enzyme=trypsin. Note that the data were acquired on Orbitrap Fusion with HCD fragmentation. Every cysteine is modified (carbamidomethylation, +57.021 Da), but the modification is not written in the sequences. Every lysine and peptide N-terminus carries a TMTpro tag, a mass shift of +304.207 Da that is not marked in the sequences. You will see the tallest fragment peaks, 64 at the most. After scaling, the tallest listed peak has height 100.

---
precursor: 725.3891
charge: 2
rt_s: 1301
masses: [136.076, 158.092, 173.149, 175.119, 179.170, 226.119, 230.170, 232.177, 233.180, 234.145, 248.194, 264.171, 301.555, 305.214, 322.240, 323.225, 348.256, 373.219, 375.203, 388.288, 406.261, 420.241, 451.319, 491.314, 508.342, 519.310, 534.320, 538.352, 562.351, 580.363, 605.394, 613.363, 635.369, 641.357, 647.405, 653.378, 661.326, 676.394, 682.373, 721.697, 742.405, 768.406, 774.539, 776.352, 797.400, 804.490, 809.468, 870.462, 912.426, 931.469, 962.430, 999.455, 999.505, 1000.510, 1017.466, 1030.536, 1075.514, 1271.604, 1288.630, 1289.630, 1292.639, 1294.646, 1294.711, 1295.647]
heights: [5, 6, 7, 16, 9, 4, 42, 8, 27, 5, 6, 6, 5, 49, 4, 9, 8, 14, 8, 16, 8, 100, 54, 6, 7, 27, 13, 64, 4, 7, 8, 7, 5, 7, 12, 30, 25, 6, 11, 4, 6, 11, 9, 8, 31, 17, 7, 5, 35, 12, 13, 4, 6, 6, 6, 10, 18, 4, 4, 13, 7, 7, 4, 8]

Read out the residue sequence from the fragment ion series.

The precursor ion at m/z 725.3891 carries charge 2+, so its neutral mass is 1448.764 Da.

y ladder, starting at 19.018 for water plus a proton, read from the C-terminus:
y1 451.319: +432.301 = K(+304.21)
y2 538.352: +87.033 = S
y3 653.378: +115.026 = D
y4 768.406: +115.028 = D
y5 931.469: +163.063 = Y
y6 1030.536: +99.067 = V
Subtract the last y ion from the whole peptide (MH+): 419.23 = D with the terminal +304.21

Here is the b series, read from the N-terminus and starting from a proton (1.007):
b1 420.241: +419.234 = D with the terminal +304.21
b2 519.310: +99.069 = V
b3 682.373: +163.063 = Y
b4 797.400: +115.027 = D
b5 912.426: +115.026 = D
b6 999.455: +87.029 = S
Going from the last b ion to the whole peptide (MH+ minus water): 432.31 = K(+304.21)

Spectrum assigned to DVYDDSK (calc. 1448.764 Da).

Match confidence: 0.99
Peak labels: b1 = 420.241 | y2 = 538.352 | y1 = 451.319 | cleaved tag = 305.214 | b5 = 912.426 | b4 = 797.400 | y3 = 653.378 | b2 = 519.310 | y5 = 931.469 | b3 = 682.373 | y4 = 768.406 | y6 = 1030.536 | a2 = 491.314 | y3-18 = 635.369 | imm Y = 136.076 | b6 = 999.455